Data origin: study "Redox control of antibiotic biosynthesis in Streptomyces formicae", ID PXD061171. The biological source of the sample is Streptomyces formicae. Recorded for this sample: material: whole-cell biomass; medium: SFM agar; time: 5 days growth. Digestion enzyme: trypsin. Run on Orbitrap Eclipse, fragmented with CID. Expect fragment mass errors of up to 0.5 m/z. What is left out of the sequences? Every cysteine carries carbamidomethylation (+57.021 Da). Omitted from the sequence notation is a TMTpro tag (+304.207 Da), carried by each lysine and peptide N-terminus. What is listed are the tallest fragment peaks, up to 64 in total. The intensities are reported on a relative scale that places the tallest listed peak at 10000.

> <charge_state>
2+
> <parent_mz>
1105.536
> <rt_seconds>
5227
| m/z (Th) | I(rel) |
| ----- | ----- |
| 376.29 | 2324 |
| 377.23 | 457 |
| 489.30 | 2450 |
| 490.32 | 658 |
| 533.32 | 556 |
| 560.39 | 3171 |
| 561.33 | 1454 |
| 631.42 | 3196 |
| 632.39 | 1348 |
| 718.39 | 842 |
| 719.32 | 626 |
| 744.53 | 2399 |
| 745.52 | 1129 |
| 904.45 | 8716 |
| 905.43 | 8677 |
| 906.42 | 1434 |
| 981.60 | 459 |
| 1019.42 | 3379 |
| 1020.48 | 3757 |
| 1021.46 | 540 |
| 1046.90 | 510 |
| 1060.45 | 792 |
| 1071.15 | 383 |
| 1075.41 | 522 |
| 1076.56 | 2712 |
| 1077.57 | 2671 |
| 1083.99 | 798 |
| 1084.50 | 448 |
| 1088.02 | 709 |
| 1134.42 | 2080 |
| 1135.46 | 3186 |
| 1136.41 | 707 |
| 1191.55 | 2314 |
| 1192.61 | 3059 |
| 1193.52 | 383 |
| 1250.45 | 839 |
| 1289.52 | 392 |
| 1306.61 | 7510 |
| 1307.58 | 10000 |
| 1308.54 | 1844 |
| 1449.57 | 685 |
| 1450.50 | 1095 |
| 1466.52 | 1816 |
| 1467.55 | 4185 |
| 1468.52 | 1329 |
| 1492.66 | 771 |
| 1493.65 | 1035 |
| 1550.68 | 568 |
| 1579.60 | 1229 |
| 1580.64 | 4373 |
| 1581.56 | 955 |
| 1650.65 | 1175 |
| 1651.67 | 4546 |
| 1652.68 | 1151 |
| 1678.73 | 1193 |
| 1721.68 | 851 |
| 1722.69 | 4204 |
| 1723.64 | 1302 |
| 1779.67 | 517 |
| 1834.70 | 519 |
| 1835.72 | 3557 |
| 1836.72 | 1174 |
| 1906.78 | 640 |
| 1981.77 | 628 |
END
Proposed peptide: ALAALCGDDDWGQTWAR
Est. probability: 99%
Runners-up: n/a
Calculated mass: 2209.0547 Da | Cleavages seen: 10 of 16 | Protein match: Putative gluconeogenesis factor (KY5_1874c, A0A291Q5K8) | Protein's organism: Streptomyces formicae | Observed mass: 2209.057 Da | Stretches of unproven order: C6-D8, G12-Q13, T14-R17
Fragment ions: 533.32 y4 | 718.39 y6 | 904.45 y7 | 1019.42 y8 | 1134.42 y9 | 1466.52 y12 | 1579.60 y13 | 1650.65 y14 | 1721.68 y15 | 1834.70 y16 | 376.29 b1 | 489.30 b2 | 560.39 b3 | 631.42 b4 | 744.53 b5 | 1076.56 b8 | 1191.55 b9 | 1492.66 b11 | 1289.52 y11-NH3 | 1449.57 y12-NH3 | 1306.61 y11 or b10 | 377.23 b1 isotope | 490.32 b2 isotope | 561.33 b3 isotope | 632.39 b4 isotope | 745.52 b5 isotope